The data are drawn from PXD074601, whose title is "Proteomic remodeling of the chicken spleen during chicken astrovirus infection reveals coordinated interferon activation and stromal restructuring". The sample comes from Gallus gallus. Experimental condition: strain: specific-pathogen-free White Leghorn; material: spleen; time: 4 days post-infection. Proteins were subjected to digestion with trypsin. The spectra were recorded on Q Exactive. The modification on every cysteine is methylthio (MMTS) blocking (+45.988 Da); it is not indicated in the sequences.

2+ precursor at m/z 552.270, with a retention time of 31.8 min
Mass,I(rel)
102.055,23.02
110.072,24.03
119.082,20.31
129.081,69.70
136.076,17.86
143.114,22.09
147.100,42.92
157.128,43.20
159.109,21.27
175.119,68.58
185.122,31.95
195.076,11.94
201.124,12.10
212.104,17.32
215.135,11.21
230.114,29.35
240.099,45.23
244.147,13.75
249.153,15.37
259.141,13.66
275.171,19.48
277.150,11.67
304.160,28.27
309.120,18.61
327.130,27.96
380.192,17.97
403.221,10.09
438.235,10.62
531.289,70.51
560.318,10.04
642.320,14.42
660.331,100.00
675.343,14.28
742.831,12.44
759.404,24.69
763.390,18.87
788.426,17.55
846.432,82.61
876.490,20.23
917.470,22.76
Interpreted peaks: 660.331 (y6), 846.432 (y8), 531.289 (y5), 175.119 (y1), 240.099 (b2-H2O), 230.114 (a2), 304.160 (y2), 327.130 (b3-H2O), 759.404 (y7), 102.055 (a1), 642.320 (y6-H2O)
Top candidate: EQSVEGAVER 99%
Modified residues: none | Elemental formula: C44H74N14O19 | Cleavages seen: 6 of 9 | Protein's organism: Gallus gallus | Order not fixed by the main ion series: E1-Q2, G6-V8